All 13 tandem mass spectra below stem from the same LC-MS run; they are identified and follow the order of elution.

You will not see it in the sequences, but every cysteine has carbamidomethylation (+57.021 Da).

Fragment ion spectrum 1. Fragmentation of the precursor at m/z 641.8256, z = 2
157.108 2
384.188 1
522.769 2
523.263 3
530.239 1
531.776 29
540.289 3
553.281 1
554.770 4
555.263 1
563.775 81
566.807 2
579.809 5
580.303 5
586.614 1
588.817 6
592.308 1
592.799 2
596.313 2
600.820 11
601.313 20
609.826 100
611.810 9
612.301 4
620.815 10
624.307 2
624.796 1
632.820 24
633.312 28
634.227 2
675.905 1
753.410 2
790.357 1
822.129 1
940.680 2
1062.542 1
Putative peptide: RPM[Oxidation]EGRPPGGGR 0.90
Calculated monoisotopic mass: 1281.6360 Da
Protein's organism: Pisum sativum
Peak annotations: 157.108 (y_1-H2O+), 523.263 (y_6-NH3+), 530.239 (b_4+), 531.776 (y_11-CH4SO++), 540.289 (y_6+), 554.770 (b_11++), 555.263 (y_11-NH3++), 563.775 (y_11++), 609.826 (precursor-CH4SO++), 632.820 (precursor-H2O++), 633.312 (precursor-NH3++), 753.410 (y_8+), 1062.542 (y_11-CH4SO+)

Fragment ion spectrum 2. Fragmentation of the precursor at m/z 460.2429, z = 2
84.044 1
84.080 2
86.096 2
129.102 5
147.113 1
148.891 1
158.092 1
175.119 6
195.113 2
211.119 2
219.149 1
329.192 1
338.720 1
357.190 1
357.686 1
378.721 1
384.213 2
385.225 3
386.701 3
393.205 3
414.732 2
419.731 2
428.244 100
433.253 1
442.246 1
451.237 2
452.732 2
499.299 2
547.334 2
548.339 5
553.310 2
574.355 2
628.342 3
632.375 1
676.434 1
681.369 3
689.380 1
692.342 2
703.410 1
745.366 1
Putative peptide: AREM[Oxidation]LQR 0.90
Calculated monoisotopic mass: 918.4705 Da
Protein's organism: Pisum sativum
Peak annotations: 84.044 (Imm-E-H2O), 86.096 (Imm-L/I), 158.092 (y_1-NH3+), 175.119 (y_1+), 211.119 (b_2-NH3+), 329.192 (a_3+), 357.190 (b_3+), 428.244 (precursor-CH4SO++), 451.237 (precursor-H2O++), 499.299 (y_4-CH4SO+), 553.310 (b_5-CH4SO+), 628.342 (y_5-CH4SO+), 681.369 (b_6-CH4SO+), 692.342 (y_5+), 745.366 (b_6+)

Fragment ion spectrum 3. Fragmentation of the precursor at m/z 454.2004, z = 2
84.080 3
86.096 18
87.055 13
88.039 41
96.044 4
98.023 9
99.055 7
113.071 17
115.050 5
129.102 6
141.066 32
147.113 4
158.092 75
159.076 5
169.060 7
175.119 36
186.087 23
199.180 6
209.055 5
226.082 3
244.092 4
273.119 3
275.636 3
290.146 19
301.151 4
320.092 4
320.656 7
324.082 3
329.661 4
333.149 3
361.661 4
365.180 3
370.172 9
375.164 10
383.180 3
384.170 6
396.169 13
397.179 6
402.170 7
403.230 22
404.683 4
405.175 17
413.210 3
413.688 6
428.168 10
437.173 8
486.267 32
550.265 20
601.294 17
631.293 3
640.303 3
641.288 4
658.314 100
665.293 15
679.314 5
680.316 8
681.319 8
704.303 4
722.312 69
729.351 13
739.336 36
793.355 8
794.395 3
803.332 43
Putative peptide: NAGDM[Oxidation]LDR 0.99
Calculated monoisotopic mass: 906.3865 Da
Protein's organism: Pisum sativum
Peak annotations: 86.096 (Imm-L/I), 87.055 (a_1+), 88.039 (Imm-D), 158.092 (a_2+), 169.060 (b_2-NH3+), 175.119 (y_1+), 186.087 (b_2+), 226.082 (b_3-NH3+), 244.092 (AGD internal), 273.119 (y_2-NH3+), 275.636 (y_4++), 290.146 (y_2+), 301.151 (y_5-CH4SO++), 320.092 (GDM[Oxidation] internal), 329.661 (y_6-CH4SO++), 333.149 (y_5++), 361.661 (y_6++), 365.180 (y_7-CH4SO++), 397.179 (y_7++), 403.230 (y_3+), 486.267 (y_4-CH4SO+), 550.265 (y_4+), 601.294 (y_5-CH4SO+), 658.314 (y_6-CH4SO+), 665.293 (y_5+), 704.303 (y_6-H2O+), 722.312 (y_6+), 729.351 (y_7-CH4SO+), 793.355 (y_7+)

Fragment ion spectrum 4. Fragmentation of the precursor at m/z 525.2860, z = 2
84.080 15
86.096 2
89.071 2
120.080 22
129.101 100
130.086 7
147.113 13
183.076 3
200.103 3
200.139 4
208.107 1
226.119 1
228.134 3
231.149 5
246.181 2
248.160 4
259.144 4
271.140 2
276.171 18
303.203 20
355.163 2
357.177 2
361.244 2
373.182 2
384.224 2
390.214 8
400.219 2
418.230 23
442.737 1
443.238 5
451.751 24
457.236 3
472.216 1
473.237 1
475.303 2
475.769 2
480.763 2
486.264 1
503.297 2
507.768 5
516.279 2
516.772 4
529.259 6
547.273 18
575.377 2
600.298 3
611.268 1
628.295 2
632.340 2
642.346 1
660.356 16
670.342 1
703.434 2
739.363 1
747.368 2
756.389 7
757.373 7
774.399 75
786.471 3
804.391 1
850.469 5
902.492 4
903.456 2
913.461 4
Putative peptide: AQM[Oxidation]QTIITK 0.90
Calculated monoisotopic mass: 1048.5587 Da
Peak annotations: 84.080 (Imm-K-NH3), 86.096 (Imm-L/I), 129.101 (y_1-H2O+), 130.086 (y_1-NH3+), 147.113 (y_1+), 183.076 (b_2-NH3+), 200.103 (b_2+), 248.160 (y_2+), 361.244 (y_3+), 480.763 (y_8-H2O++), 516.279 (precursor-H2O++), 516.772 (precursor-NH3++), 575.377 (y_5+), 703.434 (y_6+), 786.471 (y_7-CH4SO+), 850.469 (y_7+), 903.456 (b_8+)
Probable second peptide in the scan: FKNIENGVK [z=2] - 246.181 (y_2+), 276.171 (b_2+), 303.203 (y_3+), 390.214 (b_3+), 503.297 (b_4+), 632.340 (b_5+)

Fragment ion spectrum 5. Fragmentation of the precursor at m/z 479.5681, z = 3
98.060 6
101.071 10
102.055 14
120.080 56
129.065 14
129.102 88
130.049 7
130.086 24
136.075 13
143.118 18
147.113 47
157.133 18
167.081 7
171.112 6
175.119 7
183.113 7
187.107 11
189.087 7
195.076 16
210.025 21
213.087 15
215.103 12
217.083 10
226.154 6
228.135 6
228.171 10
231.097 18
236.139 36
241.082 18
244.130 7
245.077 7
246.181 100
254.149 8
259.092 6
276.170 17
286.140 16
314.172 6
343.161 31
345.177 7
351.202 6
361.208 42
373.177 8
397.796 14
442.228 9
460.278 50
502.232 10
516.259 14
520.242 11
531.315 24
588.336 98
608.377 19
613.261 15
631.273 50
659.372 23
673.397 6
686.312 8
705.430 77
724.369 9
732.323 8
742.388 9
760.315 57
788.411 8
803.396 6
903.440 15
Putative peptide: EEFKDEAGAVDVK 0.99
Calculated monoisotopic mass: 1435.6831 Da
Protein's organism: Pisum sativum
Peak annotations: 101.071 (AG-CO internal), 102.055 (a_1+), 120.080 (Imm-F), 129.065 (AG internal), 129.102 (y_1-H2O+), 130.086 (y_1-NH3+), 143.118 (AV-CO internal), 147.113 (y_1+), 171.112 (AV internal), 187.107 (VD-CO internal), 215.103 (VD internal), 217.083 (DE-CO internal), 228.135 (GAV internal), 228.171 (y_2-H2O+), 231.097 (a_2+), 241.082 (b_2-H2O+), 244.130 (KD internal), 245.077 (DE internal), 246.181 (y_2+), 259.092 (b_2+), 276.170 (FK internal), 286.140 (AVD internal), 314.172 (VDV internal), 343.161 (GAVD internal), 361.208 (y_3+), 460.278 (y_4+), 520.242 (EFKD internal), 531.315 (y_5+), 588.336 (y_6+), 631.273 (b_5-H2O+), 659.372 (y_7+), 760.315 (b_6-H2O+), 788.411 (y_8+), 903.440 (y_9+)

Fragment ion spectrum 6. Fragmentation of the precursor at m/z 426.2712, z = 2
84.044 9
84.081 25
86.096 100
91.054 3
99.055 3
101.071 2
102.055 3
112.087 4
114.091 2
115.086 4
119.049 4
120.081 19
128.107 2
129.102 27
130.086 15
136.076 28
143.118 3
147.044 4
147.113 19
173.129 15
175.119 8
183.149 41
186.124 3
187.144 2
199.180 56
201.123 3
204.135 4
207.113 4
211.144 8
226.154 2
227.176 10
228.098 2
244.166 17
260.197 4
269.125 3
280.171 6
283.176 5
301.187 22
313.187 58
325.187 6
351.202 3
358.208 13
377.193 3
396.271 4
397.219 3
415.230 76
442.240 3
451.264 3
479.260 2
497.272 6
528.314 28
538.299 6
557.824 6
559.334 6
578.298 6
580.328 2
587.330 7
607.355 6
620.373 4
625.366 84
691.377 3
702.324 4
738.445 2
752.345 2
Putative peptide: ILPIGGPGK 0.99
Calculated monoisotopic mass: 850.5276 Da
Protein's organism: Pisum sativum
Peak annotations: 84.081 (Imm-K-NH3), 86.096 (Imm-L/I), 129.102 (y_1-H2O+), 130.086 (y_1-NH3+), 147.113 (y_1+), 183.149 (LP-CO internal), 186.124 (y_2-H2O+), 199.180 (a_2+), 204.135 (y_2+), 211.144 (LP internal), 227.176 (b_2+), 269.125 (GGPG internal), 283.176 (y_3-H2O+), 301.187 (y_3+), 313.187 (y_7++), 325.187 (PIGG internal), 358.208 (y_4+), 415.230 (y_5+), 479.260 (PIGGPG internal), 528.314 (y_6+), 625.366 (y_7+), 738.445 (y_8+)

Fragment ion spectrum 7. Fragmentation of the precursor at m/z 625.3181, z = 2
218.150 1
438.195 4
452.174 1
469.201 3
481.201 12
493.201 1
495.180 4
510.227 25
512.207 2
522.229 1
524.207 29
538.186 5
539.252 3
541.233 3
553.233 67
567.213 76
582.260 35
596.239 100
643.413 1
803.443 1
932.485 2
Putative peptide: LGM[Oxidation]ECGVGVIAK 0.90
Calculated monoisotopic mass: 1248.6206 Da
Protein's organism: Pisum sativum
Peak annotations: 218.150 (y_2+), 643.413 (y_7+), 803.443 (y_8+), 932.485 (y_9+)

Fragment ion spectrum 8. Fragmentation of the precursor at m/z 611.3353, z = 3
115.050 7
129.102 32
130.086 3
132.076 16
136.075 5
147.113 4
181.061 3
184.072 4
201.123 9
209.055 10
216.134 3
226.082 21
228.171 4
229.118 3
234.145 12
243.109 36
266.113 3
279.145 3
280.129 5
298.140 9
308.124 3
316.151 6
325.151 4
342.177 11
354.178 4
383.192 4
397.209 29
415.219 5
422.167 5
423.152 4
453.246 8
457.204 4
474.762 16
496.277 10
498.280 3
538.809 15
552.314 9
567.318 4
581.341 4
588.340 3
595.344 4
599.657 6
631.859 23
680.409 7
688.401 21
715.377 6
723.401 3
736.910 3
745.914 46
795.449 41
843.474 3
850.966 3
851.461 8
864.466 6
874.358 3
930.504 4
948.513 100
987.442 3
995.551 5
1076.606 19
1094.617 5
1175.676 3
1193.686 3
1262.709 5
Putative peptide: NQVDISVKPGAQVVYSK 0.99
Calculated monoisotopic mass: 1830.9840 Da
Protein's organism: Pisum sativum
Peak annotations: 129.102 (y_1-H2O+), 130.086 (y_1-NH3+), 136.075 (Imm-Y), 147.113 (y_1+), 201.123 (IS internal), 216.134 (y_2-H2O+), 226.082 (b_2-NH3+), 228.171 (VK internal), 229.118 (DI internal), 234.145 (y_2+), 243.109 (b_2+), 298.140 (DIS-H2O internal), 316.151 (DIS internal), 325.151 (b_3-NH3+), 342.177 (b_3+), 354.178 (PGAQ internal), 397.209 (y_3+), 415.219 (VDIS internal), 453.246 (PGAQV internal), 457.204 (b_4+), 474.762 (y_9++), 496.277 (y_4+), 538.809 (y_10++), 552.314 (PGAQVV internal), 588.340 (y_11++), 595.344 (y_5+), 631.859 (y_12++), 688.401 (y_13++), 723.401 (y_6+), 736.910 (y_14-H2O++), 745.914 (y_14++), 795.449 (y_15++), 850.966 (y_16-NH3++), 851.461 (y_8+), 930.504 (y_9-H2O+), 948.513 (y_9+), 1076.606 (y_10+), 1175.676 (y_11+), 1262.709 (y_12+)

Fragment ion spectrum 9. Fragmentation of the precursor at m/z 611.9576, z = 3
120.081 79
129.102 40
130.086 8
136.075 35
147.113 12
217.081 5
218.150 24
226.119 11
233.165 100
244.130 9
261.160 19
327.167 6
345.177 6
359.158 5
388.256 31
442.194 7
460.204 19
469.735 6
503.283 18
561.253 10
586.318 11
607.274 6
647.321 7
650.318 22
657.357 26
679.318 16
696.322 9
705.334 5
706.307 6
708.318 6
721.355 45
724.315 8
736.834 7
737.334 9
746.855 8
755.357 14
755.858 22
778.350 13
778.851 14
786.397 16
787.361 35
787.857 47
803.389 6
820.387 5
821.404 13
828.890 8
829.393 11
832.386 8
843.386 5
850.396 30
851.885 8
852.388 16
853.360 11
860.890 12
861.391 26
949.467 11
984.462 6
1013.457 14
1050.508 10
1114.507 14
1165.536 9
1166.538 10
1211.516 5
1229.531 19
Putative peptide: LFTDKDTYEAM[Oxidation]DGLAK 0.99
Calculated monoisotopic mass: 1832.8502 Da
Peak annotations: 120.081 (Imm-F), 129.102 (y_1-H2O+), 130.086 (y_1-NH3+), 136.075 (Imm-Y), 147.113 (y_1+), 217.081 (TD internal), 218.150 (y_2+), 233.165 (a_2+), 244.130 (DK internal), 261.160 (b_2+), 327.167 (TDK-H2O internal), 345.177 (TDK internal), 359.158 (DKD internal), 388.256 (y_4+), 460.204 (TDKD internal), 503.283 (y_5+), 586.318 (y_6-CH4SO+), 647.321 (y_12-CH4SO++), 650.318 (y_6+), 657.357 (y_7-CH4SO+), 679.318 (y_12++), 721.355 (y_7+), 736.834 (y_13++), 737.334 (y_13++ isotope), 755.357 (y_14-CH4SO++), 755.858 (y_14-CH4SO++ isotope), 778.350 (y_14-H2O++), 778.851 (y_14-H2O++ isotope), 786.397 (y_8-CH4SO+), 787.361 (y_14++), 787.857 (y_14++ isotope), 803.389 (b_7-H2O+), 821.404 (b_7+), 828.890 (y_15-CH4SO++), 829.393 (y_15-CH4SO++ isotope), 832.386 (y_8-H2O+), 850.396 (y_8+), 851.885 (y_15-H2O++), 860.890 (y_15++), 949.467 (y_9-CH4SO+), 984.462 (b_8+), 1013.457 (y_9+), 1050.508 (y_10-CH4SO+), 1114.507 (y_10+), 1165.536 (y_11-CH4SO+), 1166.538 (b_10-H2O+), 1211.516 (y_11-H2O+), 1229.531 (y_11+)

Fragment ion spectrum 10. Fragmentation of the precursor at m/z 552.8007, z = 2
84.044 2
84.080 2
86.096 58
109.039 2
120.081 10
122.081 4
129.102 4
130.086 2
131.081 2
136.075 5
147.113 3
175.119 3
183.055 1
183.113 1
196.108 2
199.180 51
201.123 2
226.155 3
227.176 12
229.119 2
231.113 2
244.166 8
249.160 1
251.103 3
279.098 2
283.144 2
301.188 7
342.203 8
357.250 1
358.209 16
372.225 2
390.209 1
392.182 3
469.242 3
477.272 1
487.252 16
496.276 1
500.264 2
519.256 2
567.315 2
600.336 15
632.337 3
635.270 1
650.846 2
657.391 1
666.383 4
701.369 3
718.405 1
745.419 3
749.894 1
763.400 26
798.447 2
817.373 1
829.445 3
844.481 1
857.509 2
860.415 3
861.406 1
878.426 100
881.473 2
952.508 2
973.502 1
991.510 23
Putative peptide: ILDYIEGGPK 0.99
Calculated monoisotopic mass: 1103.5863 Da
Protein's organism: Pisum sativum
Peak annotations: 84.044 (Imm-E-H2O), 84.080 (Imm-K-NH3), 86.096 (Imm-L/I), 129.102 (y_1-H2O+), 130.086 (y_1-NH3+), 136.075 (Imm-Y), 147.113 (y_1+), 199.180 (a_2+), 201.123 (LD-CO internal), 226.155 (y_2-H2O+), 227.176 (b_2+), 229.119 (LD internal), 244.166 (y_2+), 251.103 (DY-CO internal), 279.098 (DY internal), 301.188 (y_3+), 342.203 (b_3+), 358.209 (y_4+), 392.182 (LDY internal), 469.242 (y_5-H2O+), 487.252 (y_5+), 600.336 (y_6+), 763.400 (y_7+), 860.415 (y_8-H2O+), 861.406 (y_8-NH3+), 878.426 (y_8+), 973.502 (y_9-H2O+), 991.510 (y_9+)

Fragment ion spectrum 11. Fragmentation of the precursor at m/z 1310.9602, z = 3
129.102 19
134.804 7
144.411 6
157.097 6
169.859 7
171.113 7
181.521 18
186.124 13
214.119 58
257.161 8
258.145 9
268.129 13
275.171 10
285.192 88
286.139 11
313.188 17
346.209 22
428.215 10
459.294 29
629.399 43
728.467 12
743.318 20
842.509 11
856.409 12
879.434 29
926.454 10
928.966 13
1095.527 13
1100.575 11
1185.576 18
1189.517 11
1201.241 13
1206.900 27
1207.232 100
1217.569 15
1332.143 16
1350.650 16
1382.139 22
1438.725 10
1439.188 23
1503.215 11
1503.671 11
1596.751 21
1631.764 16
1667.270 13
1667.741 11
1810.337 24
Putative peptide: VGGVPTSAAGEEITTQNEM[Oxidation]GEVGNDENKEENVGILAQK 0.90
Calculated monoisotopic mass: 3929.8436 Da
Protein's organism: Pisum sativum
Peak annotations: 129.102 (a_2+), 157.097 (b_2+), 171.113 (GI internal), 186.124 (a_3+), 214.119 (b_3+), 257.161 (y_2-H2O+), 258.145 (y_2-NH3+), 268.129 (PTS-H2O internal), 275.171 (y_2+), 285.192 (a_4+), 286.139 (PTS internal), 313.188 (b_4+), 346.209 (y_3+), 428.215 (PTSAA internal), 459.294 (y_4+), 629.399 (y_6+), 728.467 (y_7+), 842.509 (y_8+), 879.434 (y_16++), 926.454 (b_11+), 928.966 (y_17++), 1095.527 (y_20++), 1100.575 (y_10+), 1382.139 (y_25++), 1503.215 (y_27++), 1631.764 (y_30++), 1667.270 (y_31++)

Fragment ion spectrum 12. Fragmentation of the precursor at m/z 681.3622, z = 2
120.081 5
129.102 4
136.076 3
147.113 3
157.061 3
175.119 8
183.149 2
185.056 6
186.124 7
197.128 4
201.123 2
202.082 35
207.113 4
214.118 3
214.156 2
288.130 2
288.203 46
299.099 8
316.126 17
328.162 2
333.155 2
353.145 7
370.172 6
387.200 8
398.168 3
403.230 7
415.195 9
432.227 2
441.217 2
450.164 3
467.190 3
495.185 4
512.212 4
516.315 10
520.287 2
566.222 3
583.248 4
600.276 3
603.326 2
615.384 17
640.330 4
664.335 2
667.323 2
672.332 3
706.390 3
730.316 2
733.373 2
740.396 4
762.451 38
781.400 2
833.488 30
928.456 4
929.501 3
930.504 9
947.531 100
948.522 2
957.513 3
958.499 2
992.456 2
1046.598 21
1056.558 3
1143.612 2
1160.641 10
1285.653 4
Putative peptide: SNNVNAFVLDLR 0.99
Calculated monoisotopic mass: 1360.7099 Da
Protein's organism: Pisum sativum
Peak annotations: 120.081 (Imm-F), 175.119 (y_1+), 185.056 (b_2-NH3+), 186.124 (NV-CO internal), 202.082 (b_2+), 214.118 (NV internal), 288.130 (a_3+), 288.203 (y_2+), 299.099 (b_3-NH3+), 316.126 (b_3+), 328.162 (NNV internal), 333.155 (NAF internal), 387.200 (a_4+), 398.168 (b_4-NH3+), 403.230 (y_3+), 415.195 (b_4+), 432.227 (VNAF internal), 512.212 (b_5-NH3+), 516.315 (y_4+), 583.248 (b_6-NH3+), 600.276 (b_6+), 615.384 (y_5+), 730.316 (b_7-NH3+), 762.451 (y_6+), 833.488 (y_7+), 930.504 (y_8-NH3+), 947.531 (y_8+), 1046.598 (y_9+), 1143.612 (y_10-NH3+), 1160.641 (y_10+)

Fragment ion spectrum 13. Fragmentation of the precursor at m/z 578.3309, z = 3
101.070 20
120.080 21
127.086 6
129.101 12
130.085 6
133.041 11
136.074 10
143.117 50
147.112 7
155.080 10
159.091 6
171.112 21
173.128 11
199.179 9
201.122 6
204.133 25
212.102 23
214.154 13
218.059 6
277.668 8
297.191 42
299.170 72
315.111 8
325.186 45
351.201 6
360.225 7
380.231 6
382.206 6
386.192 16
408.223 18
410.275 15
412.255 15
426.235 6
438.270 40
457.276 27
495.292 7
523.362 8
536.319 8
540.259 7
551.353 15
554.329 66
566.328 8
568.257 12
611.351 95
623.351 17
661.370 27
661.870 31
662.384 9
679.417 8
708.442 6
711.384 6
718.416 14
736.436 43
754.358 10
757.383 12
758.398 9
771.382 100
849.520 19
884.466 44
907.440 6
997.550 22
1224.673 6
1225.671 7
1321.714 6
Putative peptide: GLQIPGGILLCGPPGVGK 0.99
Calculated monoisotopic mass: 1731.9706 Da
Protein's organism: Pisum sativum
Peak annotations: 101.070 (Imm-Q), 127.086 (PG-CO internal), 129.101 (y_1-H2O+), 130.085 (y_1-NH3+), 133.041 (Imm-C(cam)), 143.117 (a_2+), 147.112 (y_1+), 155.080 (PG internal), 171.112 (b_2+), 204.133 (y_2+), 212.102 (PGG internal), 218.059 (CG internal), 277.668 (y_6++), 299.170 (b_3+), 315.111 (CGP internal), 325.186 (IPGG internal), 351.201 (PPGV internal), 360.225 (y_4+), 386.192 (y_8++), 408.223 (PPGVG internal), 412.255 (b_4+), 438.270 (PGGIL internal), 457.276 (y_5+), 551.353 (PGGILL internal), 554.329 (y_6+), 566.328 (b_6+), 611.351 (y_7+), 623.351 (b_7+), 661.370 (y_14++), 661.870 (y_14++ isotope), 708.442 (a_8+), 718.416 (b_8-H2O+), 736.436 (b_8+), 754.358 (y_8-NH3+), 771.382 (y_8+), 849.520 (b_9+), 884.466 (y_9+), 997.550 (y_10+), 1224.673 (y_13+), 1225.671 (y_13+ isotope), 1321.714 (y_14+)

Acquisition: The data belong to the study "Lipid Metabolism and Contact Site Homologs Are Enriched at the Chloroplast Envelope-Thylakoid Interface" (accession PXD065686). Derived from Lathyrus oleraceus. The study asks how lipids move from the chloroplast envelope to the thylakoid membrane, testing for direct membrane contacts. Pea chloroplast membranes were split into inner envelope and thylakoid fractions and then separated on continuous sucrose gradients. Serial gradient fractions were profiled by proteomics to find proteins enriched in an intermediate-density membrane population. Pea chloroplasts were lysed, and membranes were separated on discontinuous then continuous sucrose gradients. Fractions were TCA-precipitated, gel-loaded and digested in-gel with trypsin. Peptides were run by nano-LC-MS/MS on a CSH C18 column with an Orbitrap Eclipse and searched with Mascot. Recorded for this sample: material: chloroplast membrane fraction; extract: sucrose gradient membrane fraction, in-gel tryptic digest. Proteins were proteolysed with trypsin. Run on Orbitrap Eclipse.